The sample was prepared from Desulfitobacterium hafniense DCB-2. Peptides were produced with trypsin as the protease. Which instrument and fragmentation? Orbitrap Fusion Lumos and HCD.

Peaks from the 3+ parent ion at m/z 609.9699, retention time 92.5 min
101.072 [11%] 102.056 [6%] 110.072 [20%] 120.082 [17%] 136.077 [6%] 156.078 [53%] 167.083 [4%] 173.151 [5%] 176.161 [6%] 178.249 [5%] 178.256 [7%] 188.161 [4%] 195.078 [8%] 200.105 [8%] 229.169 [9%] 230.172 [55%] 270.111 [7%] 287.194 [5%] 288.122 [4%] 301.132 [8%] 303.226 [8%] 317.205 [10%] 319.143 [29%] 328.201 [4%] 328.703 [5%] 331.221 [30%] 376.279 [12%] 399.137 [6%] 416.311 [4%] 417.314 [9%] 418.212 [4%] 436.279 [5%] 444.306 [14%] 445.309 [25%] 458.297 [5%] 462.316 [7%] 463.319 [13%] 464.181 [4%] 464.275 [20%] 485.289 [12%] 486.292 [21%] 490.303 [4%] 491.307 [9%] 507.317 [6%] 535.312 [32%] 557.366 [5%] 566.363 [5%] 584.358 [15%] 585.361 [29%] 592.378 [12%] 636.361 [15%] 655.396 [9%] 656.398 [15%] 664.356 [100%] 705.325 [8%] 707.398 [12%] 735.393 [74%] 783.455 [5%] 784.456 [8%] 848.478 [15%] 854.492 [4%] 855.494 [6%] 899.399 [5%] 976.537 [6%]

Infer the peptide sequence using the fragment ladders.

Given a precursor m/z of 609.9699 and a charge of 3+, the neutral mass equals 1826.888 Da.

y ladder from the C-terminus, baseline water + proton = 19.018:
y1 156.078: +137.060 = H
y2 319.143: +163.065 = Y
y3 418.212: +99.069 = V
y? 705.325: +287.113 = tentatively T + W, order unknown
From the last y ion to the intact peptide (MH+): 1122.57 = unidentified residues

The b ladder begins at 1.007 (a proton) and is read from the N-terminus:
b1 317.205: +316.198 = S with the terminal +229.16
b2 464.275: +147.070 = F
b3 535.312: +71.037 = A
b4 664.356: +129.044 = E
b5 735.393: +71.037 = A
b6 848.478: +113.085 = L/I
b7 976.537: +128.059 = Q

The complement of y 705.325 lies 147.04 from b 976.537: M(+15.99)

Putting the steps together: [TMT6plex]-SFAEALQM[Oxidation]<287.113>VYH. This is not a full sequence. Mass does not tell L from I, so L stands for either.

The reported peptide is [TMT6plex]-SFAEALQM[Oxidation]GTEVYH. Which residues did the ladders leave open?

Gap 287.113 -> GTE (287.112)
Total: 1826.871 Da calculated, 1826.888 Da from the precursor.

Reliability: confident
Fragment matches:
Imm-Q: 101.072
Imm-E: 102.056
Imm-H: 110.072
Imm-F: 120.082
Imm-Y: 136.077
y1: 156.078
whole tag: 230.172
internal-GTE-H2O: 270.111
internal-GTE: 288.122
y2-H2O: 301.132
b1: 317.205
y2: 319.143
y3: 418.212
a2: 436.279
b2: 464.275
a3: 507.317
b3: 535.312
a4: 636.361
b4: 664.356
y6: 705.325
a5: 707.398
b5: 735.393
b6: 848.478
b7: 976.537